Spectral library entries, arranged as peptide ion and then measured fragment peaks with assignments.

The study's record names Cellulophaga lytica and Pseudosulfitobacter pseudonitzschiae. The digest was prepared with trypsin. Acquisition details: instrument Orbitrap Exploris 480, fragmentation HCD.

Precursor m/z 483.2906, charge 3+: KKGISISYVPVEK
110.072:6,120.081:12,129.102:20 [b2^2],130.087:4 [y1-NH3],136.076:23 [imm Y]
143.118:24,145.097:28,147.077:6,147.113:8 [y1],159.077:6
169.134:6,171.113:9,173.092:19,173.129:9,175.072:4
175.119:5,191.117:5,196.145:9,197.129:8,210.124:5
223.108:11,224.140:6,228.099:10,235.146:5,236.643:9 [y4^2]
251.103:8,258.145:11 [y2-H2O],261.157:5,276.156:14 [y2],291.211:8
300.216:27,318.176:7,326.171:13 [internal PVE],352.197:6,375.223:6 [y3]
388.209:5,423.728:7,425.270:7,461.241:4,465.242:6
466.265:5,472.277:100 [y4],474.251:10,479.299:4,500.281:9
514.336:15 [b5],522.267:27,571.347:25 [y5],601.371:5,608.305:20
627.424:9 [b6],635.351:10,692.373:22,714.456:9 [b7],721.389:12
734.411:17 [y6],738.355:4,742.410:14,746.351:7,792.426:15
793.420:41,794.349:21,821.441:28 [y7],877.518:13 [b8]
Posterior probability: 0.99

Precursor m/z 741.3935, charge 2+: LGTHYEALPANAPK
110.071:25 [imm H],129.102:12 [y1-H2O],147.113:11 [y1],226.155:16 [y2-H2O],239.114:10 [internal TH]
244.166:100 [y2],273.136:5 [internal HY-CO],283.140:16 [internal PAN],296.134:4 [internal GTH],301.130:9 [internal HY]
315.203:21 [y3],354.178:14 [internal PANA],363.214:16,381.225:24 [a4],391.208:11 [b4-H2O]
409.220:35 [b4],412.220:4 [y4-NH3],429.246:10 [y4],430.171:4 [internal HYE],459.200:4 [internal GTHY]
491.752:6 [b9^2],500.283:3 [y5],527.269:4 [b10^2],544.288:24 [a5],554.272:6 [b5-H2O]
572.283:30 [b5],580.310:10 [y6-NH3],584.298:4 [b11^2],597.336:81 [y6],605.815:72 [y11^2]
614.297:7,619.811:7 [b12^2],647.332:5 [y12-H2O^2],656.340:17 [y12^2],659.276:4
667.344:5,673.327:4 [a6],683.310:4 [b6-H2O],684.848:19 [y13^2],701.326:21 [b6]
710.418:23 [y7],710.871:5,718.881:4,723.369:5,732.386:26 [precursor-H2O^2]
744.371:5 [a7],754.358:5 [b7-H2O],772.364:40 [b7],781.458:34 [y8],830.407:6
857.453:14 [a8],867.437:11 [b8-H2O],885.447:90 [b8],892.484:4 [y9-H2O],893.476:5 [y9-NH3]
910.500:62 [y9],967.459:5,1053.537:12 [b10],1054.527:4,1073.564:83 [y10]
1167.580:11 [b11],1210.620:9 [y11],1220.615:5 [b12-H2O],1238.619:38 [b12]
Posterior probability: 0.99